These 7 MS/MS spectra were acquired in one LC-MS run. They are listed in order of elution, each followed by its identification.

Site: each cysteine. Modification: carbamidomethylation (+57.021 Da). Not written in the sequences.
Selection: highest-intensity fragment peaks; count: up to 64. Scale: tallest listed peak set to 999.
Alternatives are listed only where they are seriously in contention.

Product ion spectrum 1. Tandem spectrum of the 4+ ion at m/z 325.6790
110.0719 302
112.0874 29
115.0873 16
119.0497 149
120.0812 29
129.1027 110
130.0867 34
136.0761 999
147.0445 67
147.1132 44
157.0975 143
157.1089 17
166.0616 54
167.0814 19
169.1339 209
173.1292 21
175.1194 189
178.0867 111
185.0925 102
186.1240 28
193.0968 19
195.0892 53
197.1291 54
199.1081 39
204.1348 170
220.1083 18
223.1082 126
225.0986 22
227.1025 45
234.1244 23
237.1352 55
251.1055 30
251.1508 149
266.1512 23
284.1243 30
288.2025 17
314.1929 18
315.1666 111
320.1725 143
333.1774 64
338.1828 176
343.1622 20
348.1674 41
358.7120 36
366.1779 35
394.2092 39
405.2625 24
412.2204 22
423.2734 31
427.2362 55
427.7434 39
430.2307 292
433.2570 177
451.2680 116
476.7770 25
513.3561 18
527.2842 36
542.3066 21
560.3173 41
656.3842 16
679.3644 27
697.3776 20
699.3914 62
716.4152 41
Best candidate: YSPVHGSQLRR
Est. probability: 99%
Mods: none; Chemical formula: C56H90N20O16; Calculated monoisotopic mass: 1298.6844 Da; Precursor error: +1.9 ppm; Matched intensity: 36%; From protein: Ankyrin repeat and LEM domain-containing protein 2 (ANKLE2, Q86XL3); Position in protein: 918-928; Order not shown by the fragments: Y1-S2, G6-R10
Fragment assignments: immonium H at 110.0719 | immonium R-17 at 112.0874 | immonium Y at 136.0761 | y1-18 at 157.1089 | y1 at 175.1194 | a2 at 223.1082 | b2 at 251.1055 | y2-17 at 314.1929 | y6^2 at 358.7120 | y7^2 at 427.2362 | y8^2 at 476.7770 | y6-17 at 699.3914 | y6 at 716.4152

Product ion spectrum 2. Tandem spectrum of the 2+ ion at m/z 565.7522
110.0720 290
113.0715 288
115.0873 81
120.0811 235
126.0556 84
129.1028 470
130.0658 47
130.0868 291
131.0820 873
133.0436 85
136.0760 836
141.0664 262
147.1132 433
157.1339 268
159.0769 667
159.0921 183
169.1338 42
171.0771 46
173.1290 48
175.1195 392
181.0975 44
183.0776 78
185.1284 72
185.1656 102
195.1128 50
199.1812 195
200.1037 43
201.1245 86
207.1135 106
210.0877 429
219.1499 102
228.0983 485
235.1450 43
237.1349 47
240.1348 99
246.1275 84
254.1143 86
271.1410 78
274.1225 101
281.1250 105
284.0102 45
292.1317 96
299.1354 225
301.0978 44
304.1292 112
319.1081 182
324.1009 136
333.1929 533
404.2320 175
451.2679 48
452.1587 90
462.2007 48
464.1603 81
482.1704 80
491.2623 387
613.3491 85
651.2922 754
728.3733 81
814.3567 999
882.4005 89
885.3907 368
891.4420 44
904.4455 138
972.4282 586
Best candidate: GTSAYCSAWK
Est. probability: 99%
Mods: only the fixed ones; Chemical formula: C49H71N13O16S; Calculated monoisotopic mass: 1129.4862 Da; Precursor error: +3.2 ppm; Matched intensity: 66%; From protein: Cysteine protease ATG4A (ATG4A, Q8WYN0); Position in protein: 212-221; Order not shown by the fragments: G1-T2
Fragment assignments: y1-18 at 129.1028 | y1-17 at 130.0868 | a2 at 131.0820 | immonium C(cam) at 133.0436 | immonium Y at 136.0760 | b2-18 at 141.0664 | y1 at 147.1132 | b2 at 159.0769 | immonium W at 159.0921 | b3-18 at 228.0983 | b4-18 at 299.1354 | internal CSA-18 at 301.0978 | internal CSA at 319.1081 | internal YC at 324.1009 | y2 at 333.1929 | y3 at 404.2320 | b5-18 at 462.2007 | internal SAYC at 482.1704 | y4 at 491.2623 | y5 at 651.2922 | y6 at 814.3567 | y7 at 885.3907 | y8 at 972.4282

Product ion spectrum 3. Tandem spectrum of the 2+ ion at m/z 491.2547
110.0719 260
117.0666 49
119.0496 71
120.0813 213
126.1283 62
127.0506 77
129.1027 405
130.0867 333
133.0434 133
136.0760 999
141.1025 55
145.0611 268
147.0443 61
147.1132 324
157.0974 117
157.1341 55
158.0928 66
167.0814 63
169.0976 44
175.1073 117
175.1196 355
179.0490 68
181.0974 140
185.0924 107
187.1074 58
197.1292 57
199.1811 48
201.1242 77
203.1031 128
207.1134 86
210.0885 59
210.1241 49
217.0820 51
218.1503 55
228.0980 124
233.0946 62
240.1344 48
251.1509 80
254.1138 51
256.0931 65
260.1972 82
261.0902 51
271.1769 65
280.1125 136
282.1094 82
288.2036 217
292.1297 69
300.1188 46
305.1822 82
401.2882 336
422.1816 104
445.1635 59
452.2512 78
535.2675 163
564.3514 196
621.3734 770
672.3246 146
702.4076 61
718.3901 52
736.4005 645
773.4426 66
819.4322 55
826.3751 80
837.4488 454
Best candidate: [Carbamyl]-TTDGYLLR
Est. probability: 99%
Mods: carbamylation on the N-terminus; Chemical formula: C42H68N12O15; Calculated monoisotopic mass: 980.4927 Da; Precursor error: +2.2 ppm; Matched intensity: 49%; From protein: Small ribosomal subunit protein eS1 (RPS3A, P61247); Position in protein: 129-136; Order not shown by the fragments: none
Fragment assignments: a1 at 117.0666 | immonium Y at 136.0760 | b1 at 145.0611 | y1-17 at 158.0928 | y1 at 175.1196 | internal TD at 217.0820 | b2-18 at 228.0980 | y2-17 at 271.1769 | y2 at 288.2036 | y3 at 401.2882 | y4 at 564.3514 | y5 at 621.3734 | y6-18 at 718.3901 | y6 at 736.4005 | y7-18 at 819.4322 | y7 at 837.4488

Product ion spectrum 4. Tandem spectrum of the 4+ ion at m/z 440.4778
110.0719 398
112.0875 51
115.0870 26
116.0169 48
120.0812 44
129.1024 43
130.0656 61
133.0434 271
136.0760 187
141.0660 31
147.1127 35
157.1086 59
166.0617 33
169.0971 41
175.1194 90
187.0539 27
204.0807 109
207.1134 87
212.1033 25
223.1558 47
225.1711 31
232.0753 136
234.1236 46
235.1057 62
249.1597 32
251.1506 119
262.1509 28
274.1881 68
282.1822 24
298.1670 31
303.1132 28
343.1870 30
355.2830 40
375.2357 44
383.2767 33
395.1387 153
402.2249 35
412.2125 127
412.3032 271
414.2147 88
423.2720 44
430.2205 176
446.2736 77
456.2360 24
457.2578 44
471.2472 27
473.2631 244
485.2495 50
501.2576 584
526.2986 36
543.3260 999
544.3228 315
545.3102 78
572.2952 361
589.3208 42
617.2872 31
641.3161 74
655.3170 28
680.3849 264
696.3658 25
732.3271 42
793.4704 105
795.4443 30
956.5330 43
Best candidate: RWSAACAYLHPALSR
Est. probability: 99%
Mods: only the fixed ones; Chemical formula: C78H119N25O20S; Calculated monoisotopic mass: 1757.8784 Da; Precursor error: +2.1 ppm; Matched intensity: 73%; From protein: Choline dehydrogenase, mitochondrial (CHDH, Q8NE62); Position in protein: 237-251; Order not shown by the fragments: R1-W2
Fragment assignments: immonium H at 110.0719 | immonium R-17 at 112.0875 | immonium C(cam) at 133.0434 | immonium Y at 136.0760 | y1-18 at 157.1086 | internal PA at 169.0971 | y1 at 175.1194 | internal AC-28 at 204.0807 | internal LH-28 at 223.1558 | internal AC at 232.0753 | internal LH at 251.1506 | y2 at 262.1509 | internal PAL at 282.1822 | internal AAC at 303.1132 | b2 at 343.1870 | y3 at 375.2357 | internal CAY at 395.1387 | a3 at 402.2249 | b3-18 at 412.2125 | internal YLH at 414.2147 | b3 at 430.2205 | y4 at 446.2736 | a4 at 473.2631 | internal AYLH at 485.2495 | b4 at 501.2576 | y5-17 at 526.2986 | y5 at 543.3260 | b5 at 572.2952 | y6 at 680.3849 | b6 at 732.3271 | y7 at 793.4704 | y8 at 956.5330

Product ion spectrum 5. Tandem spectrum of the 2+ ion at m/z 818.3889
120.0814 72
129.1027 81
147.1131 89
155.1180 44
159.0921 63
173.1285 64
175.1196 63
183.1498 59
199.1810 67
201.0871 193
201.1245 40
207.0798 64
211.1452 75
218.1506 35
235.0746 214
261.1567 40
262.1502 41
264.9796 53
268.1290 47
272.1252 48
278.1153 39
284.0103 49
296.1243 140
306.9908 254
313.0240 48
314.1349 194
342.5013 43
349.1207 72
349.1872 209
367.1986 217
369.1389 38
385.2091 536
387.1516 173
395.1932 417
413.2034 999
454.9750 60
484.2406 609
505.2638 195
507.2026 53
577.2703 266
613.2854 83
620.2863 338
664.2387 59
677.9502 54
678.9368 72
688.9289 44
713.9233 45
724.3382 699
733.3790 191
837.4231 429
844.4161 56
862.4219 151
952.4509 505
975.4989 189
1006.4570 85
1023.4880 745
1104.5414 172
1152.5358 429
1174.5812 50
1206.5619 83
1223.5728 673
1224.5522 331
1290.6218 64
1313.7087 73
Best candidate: [Gln->pyro-Glu]-QTTVAEADIFNNSSR
Est. probability: 99%
Mods: cyclisation to pyroglutamate on the N-terminus; Chemical formula: C68H106N20O27; Calculated monoisotopic mass: 1634.7536 Da; Precursor error: +5.9 ppm; Matched intensity: 66%; From protein: SMC5-SMC6 complex localization factor protein 2 (SLF2, Q8IX21); Position in protein: 200-214; Order not shown by the fragments: Q1-T3
Fragment assignments: immonium F at 120.0814 | internal TV-28 at 173.1285 | y1 at 175.1196 | internal AE at 201.0871 | internal TV at 201.1245 | y2 at 262.1502 | internal AEA at 272.1252 | b3-18 at 296.1243 | b3 at 314.1349 | y3 at 349.1872 | a4 at 385.2091 | internal AEAD at 387.1516 | b4-18 at 395.1932 | b4 at 413.2034 | b5 at 484.2406 | y5 at 577.2703 | b6 at 613.2854 | y6 at 724.3382 | y7 at 837.4231 | y8 at 952.4509 | y9-17 at 1006.4570 | y9 at 1023.4880 | y10 at 1152.5358 | y11 at 1223.5728

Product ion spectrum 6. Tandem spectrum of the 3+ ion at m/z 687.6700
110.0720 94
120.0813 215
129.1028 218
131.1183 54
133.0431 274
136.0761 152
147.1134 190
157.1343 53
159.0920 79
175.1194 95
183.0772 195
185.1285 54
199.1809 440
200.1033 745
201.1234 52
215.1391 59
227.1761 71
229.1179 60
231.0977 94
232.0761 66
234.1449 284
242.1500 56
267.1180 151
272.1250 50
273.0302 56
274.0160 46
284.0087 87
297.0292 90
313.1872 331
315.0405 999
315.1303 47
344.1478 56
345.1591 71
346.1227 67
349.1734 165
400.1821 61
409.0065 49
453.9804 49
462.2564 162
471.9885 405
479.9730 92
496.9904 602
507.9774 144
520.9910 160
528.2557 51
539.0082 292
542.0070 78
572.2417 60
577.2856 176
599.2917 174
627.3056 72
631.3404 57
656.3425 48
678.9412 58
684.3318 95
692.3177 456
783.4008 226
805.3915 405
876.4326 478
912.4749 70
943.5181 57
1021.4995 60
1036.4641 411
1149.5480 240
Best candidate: AQLAQDGVQLCALDDLDSK via the M+1 peak
Est. probability: 85%
Competing matches: AQLAQDGVQ[Deamidated]LCALDDLDSK (prob. 5%)
Mods: only the fixed ones; Chemical formula: C85H142N24O33S; Calculated monoisotopic mass: 2058.9892 Da; Matched intensity: 52%; From protein: Carbohydrate deacetylase (YDJC, A8MPS7); Position in protein: 284-302; Order not shown by the fragments: A1-Q2, A4-D6
Fragment assignments under the best match: y1-18 at 129.1028 | immonium C(cam) at 133.0431 | y1 at 147.1134 | internal LA-28 at 157.1343 | b2-17 at 183.0772 | internal LA at 185.1285 | b2 at 200.1033 | internal LD-28 at 201.1234 | internal LD at 229.1179 | internal CA at 232.0761 | y2 at 234.1449 | internal QL at 242.1500 | internal DGV at 272.1250 | b3 at 313.1872 | internal AQD at 315.1303 | internal LDD at 344.1478 | internal LCA at 345.1591 | y3 at 349.1734 | internal QDGV at 400.1821 | y4 at 462.2564 | y5 at 577.2856 | b6 at 627.3056 | b7 at 684.3318 | y6 at 692.3177 | b8 at 783.4008 | y7 at 805.3915 | y8 at 876.4326 | y9 at 1036.4641 | y10 at 1149.5480

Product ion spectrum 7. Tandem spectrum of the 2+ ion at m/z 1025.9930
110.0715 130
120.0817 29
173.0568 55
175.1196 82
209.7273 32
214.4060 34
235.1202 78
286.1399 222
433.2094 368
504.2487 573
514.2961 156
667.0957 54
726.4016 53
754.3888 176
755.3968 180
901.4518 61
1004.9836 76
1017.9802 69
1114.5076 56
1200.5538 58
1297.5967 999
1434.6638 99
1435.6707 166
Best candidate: [Carbamyl]-ELFALHPSPDEEEPIER
Est. probability: 99%
Mods: carbamylation on the N-terminus; Chemical formula: C90H135N23O32; Calculated monoisotopic mass: 2049.9643 Da; Precursor error: +3.5 ppm; Matched intensity: 85%; From protein: Dedicator of cytokinesis protein 7 (DOCK7, Q96N67); Position in protein: 234-250; Order not shown by the fragments: S8-E13, P14-E16
Fragment assignments: immonium H at 110.0715 | immonium F at 120.0817 | b1 at 173.0568 | y1 at 175.1196 | internal HP at 235.1202 | b2 at 286.1399 | b3 at 433.2094 | b4 at 504.2487 | y4 at 514.2961 | a6 at 726.4016 | b6 at 754.3888 | y10 at 1200.5538 | y11 at 1297.5967 | y12 at 1434.6638 | y12 M+1 at 1435.6707

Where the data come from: Taxonomy: Homo sapiens. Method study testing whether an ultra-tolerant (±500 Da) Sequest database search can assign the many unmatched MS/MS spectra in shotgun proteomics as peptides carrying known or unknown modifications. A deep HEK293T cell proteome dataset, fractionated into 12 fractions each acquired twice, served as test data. The sample: strain: HEK293T; material: cells; method: Q Exactive, data-dependent MS/MS. Enzyme used for proteolysis: trypsin. Ion dissociation was performed by HCD.